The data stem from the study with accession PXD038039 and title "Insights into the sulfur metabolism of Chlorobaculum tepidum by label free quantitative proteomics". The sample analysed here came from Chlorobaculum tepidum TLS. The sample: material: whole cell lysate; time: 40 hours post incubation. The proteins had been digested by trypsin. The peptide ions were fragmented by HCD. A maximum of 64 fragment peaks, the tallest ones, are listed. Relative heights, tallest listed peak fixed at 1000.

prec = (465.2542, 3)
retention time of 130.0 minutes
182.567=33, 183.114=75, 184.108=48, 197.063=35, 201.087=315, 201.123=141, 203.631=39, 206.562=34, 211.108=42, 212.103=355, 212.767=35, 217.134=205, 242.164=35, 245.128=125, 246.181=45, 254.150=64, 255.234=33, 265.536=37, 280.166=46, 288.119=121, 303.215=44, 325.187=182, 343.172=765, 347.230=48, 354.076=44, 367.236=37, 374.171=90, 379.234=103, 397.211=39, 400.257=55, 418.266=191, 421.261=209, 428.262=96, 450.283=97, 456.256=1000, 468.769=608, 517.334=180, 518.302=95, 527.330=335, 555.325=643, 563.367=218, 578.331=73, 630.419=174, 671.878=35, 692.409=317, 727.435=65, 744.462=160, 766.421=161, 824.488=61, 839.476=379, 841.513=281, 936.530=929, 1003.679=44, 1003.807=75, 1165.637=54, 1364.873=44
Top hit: ASAEVPFELFKR
Certainty: firm, 99%
Next best: n/a
Modifications: none
Theoretical neutral mass: 1392.7402 Da
Error: +0.4 ppm
Share of listed intensity explained: 36%
Cleavages seen: 7 of 11
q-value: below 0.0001
From protein: Serine cycle enzyme, putative (CT0720, Q8KEG9)
Location: 118-129
Taxon: Chlorobaculum tepidum
Observed mass: 1392.741 Da
Stretches of unproven order: A1-E4, K11-R12
Fragment assignments:
182.567=33 = n/a, 183.114=75 = n/a, 184.108=48 = n/a, 197.063=35 = n/a, 201.087=315 = n/a, 201.123=141 = n/a, 203.631=39 = n/a, 206.562=34 = n/a, 211.108=42 = n/a, 212.103=355 = b3-H2O, 212.767=35 = n/a, 217.134=205 = y3-NH3++, 242.164=35 = n/a, 245.128=125 = n/a, 246.181=45 = n/a, 254.150=64 = n/a, 255.234=33 = n/a, 265.536=37 = n/a, 280.166=46 = n/a, 288.119=121 = int. SAE, 303.215=44 = y2, 325.187=182 = n/a, 343.172=765 = n/a, 347.230=48 = n/a, 354.076=44 = n/a, 367.236=37 = n/a, 374.171=90 = int. PFE, 379.234=103 = n/a, 397.211=39 = int. AEVP, 400.257=55 = n/a, 418.266=191 = n/a, 421.261=209 = n/a, 428.262=96 = n/a, 450.283=97 = y3, 456.256=1000 = n/a, 468.769=608 = y7++, 517.334=180 = n/a, 518.302=95 = y8++, 527.330=335 = n/a, 555.325=643 = n/a, 563.367=218 = y4, 578.331=73 = n/a, 630.419=174 = n/a, 671.878=35 = n/a, 692.409=317 = y5, 727.435=65 = n/a, 744.462=160 = n/a, 766.421=161 = n/a, 824.488=61 = n/a, 839.476=379 = y6, 841.513=281 = n/a, 936.530=929 = y7, 1003.679=44 = n/a, 1003.807=75 = n/a, 1165.637=54 = n/a, 1364.873=44 = n/a
Probably co-isolated: RADLVPNLVATVK (3+), giving 246.18 is y2; 343.17 is b3; 347.23 is y3; 418.27 is y4; 456.26 is b4; 517.33 is y5; 555.33 is b5; 630.42 is y6; 744.46 is y7; 766.42 is b7; 841.51 is y8